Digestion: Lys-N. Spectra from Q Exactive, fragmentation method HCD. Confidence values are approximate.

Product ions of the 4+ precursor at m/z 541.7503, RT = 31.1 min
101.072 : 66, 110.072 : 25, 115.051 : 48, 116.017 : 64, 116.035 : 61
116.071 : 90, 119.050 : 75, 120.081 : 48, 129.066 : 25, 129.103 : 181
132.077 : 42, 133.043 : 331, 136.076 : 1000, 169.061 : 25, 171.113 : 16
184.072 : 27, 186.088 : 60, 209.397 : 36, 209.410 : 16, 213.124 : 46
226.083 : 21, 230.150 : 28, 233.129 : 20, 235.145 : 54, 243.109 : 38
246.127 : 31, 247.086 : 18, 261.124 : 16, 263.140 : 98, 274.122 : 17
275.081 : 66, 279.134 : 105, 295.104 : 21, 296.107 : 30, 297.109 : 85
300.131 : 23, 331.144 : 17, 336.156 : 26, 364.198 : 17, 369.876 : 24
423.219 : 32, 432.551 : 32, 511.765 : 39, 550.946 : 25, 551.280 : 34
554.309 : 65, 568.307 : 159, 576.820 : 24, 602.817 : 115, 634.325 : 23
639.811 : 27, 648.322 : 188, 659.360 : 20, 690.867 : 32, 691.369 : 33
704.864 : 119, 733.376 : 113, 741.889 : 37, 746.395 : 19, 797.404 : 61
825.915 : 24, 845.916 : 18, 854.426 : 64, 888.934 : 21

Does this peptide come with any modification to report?
Yes, modified as follows: carbamidomethylation on C8, carbamidomethylation on C11 and carbamidomethylation on C17.

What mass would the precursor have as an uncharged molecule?
2162.972 Da [(m/z − 1.00728) × 4].

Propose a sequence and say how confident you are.
KTKSGRFC[Carbamidomethyl]GIC[Carbamidomethyl]LGQGGC[Carbamidomethyl]YD
Match confidence: 0.99

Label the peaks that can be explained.
101.072 imm. Q, 115.051 GG internal, 116.035 y1-H2O, 120.081 imm. F, 133.043 imm. C(cam), 136.076 imm. Y, 171.113 b3-NH3(2+), 186.088 GQ internal, 213.124 b2-NH3, 230.150 b2, 243.109 GQG internal, 246.127 IC[Carbamidomethyl]-CO internal, 274.122 IC[Carbamidomethyl] internal, 275.081 GGC[Carbamidomethyl] internal, 297.109 y2, 300.131 GQGG internal, 331.144 C[Carbamidomethyl]GI internal, 432.551 b11(3+), 511.765 b9(2+), 550.946 b15(3+), 551.280 b15(3+)+i, 568.307 b10(2+), 639.811 b11-NH3(2+), 648.322 b11(2+), 704.864 b12(2+), 733.376 b13(2+), 797.404 b14(2+), 825.915 b15(2+), 845.916 b16-NH3(2+), 854.426 b16(2+)

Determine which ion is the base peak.
The ion imm. Y gives the peak at m/z 136.076; it corresponds to the immonium ion of tyrosine.

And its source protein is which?
Uncharacterized protein (BOX15_Mlig020725g2, A0A267DK92), residues 64 to 82 (other genes whose proteins hold it: 2).

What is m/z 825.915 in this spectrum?
Identity of m/z 825.915: b15(2+) - the first 15 residues (KTKSGRFCGICLGQG), charge 2+.